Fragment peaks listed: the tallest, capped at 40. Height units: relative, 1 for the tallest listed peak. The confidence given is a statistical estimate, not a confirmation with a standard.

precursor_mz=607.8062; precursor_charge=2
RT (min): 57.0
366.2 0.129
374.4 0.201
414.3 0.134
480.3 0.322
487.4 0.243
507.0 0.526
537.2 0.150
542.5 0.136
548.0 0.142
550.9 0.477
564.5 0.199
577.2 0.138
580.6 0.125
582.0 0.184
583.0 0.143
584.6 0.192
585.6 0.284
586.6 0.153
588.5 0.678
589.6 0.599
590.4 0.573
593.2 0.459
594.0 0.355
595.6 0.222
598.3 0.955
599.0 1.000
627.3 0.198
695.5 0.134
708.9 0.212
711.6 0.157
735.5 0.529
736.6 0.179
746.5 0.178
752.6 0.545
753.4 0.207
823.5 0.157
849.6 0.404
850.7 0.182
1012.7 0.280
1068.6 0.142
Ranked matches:
1. SDYNFTINIK (almost certain, 99%)
Elemental formula: C55H83N13O18
Calculated mass: 1213.5979 Da
Precursor error: -0.0 ppm
Bonds covered: 8 of 9
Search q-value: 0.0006
Stretches of unproven order: N8-I9
Peak identities: [(366.2, "b3"), (374.4, "y3"), (480.3, "b4"), (487.4, "y4"), (507.0, "y8++"), (564.5, "y9++"), (588.5, "y5"), (599.0, "p-H2O++"), (627.3, "b5"), (735.5, "y6"), (736.6, "y6 M+1"), (823.5, "b7-H2O"), (849.6, "y7"), (850.7, "y7 M+1"), (1012.7, "y8"), (1068.6, "b9")]

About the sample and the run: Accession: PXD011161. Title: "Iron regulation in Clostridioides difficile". In terms of species, the sample is from Clostridioides difficile 050-P50-2011. Cells lysed by sonication in urea/thiourea/CHAPS buffer, acetone precipitation, SDS-PAGE with lanes cut into 10 slices, in-gel trypsin digestion; nanoLC (self-packed C18, 80 min acetic acid/acetonitrile gradient) on an Orbitrap Elite. Recorded for this sample: material: cells (cytoplasmic proteome); genotype: wild type; treatment: low iron; dose: 0.2 µM iron; time: exponential growth phase; medium: Clostridium difficile minimal medium (CDMM). Digestion enzyme: trypsin. Instrument: LTQ Orbitrap Elite (fragmentation by CID). Fragment m/z values are accurate only to about 0.5.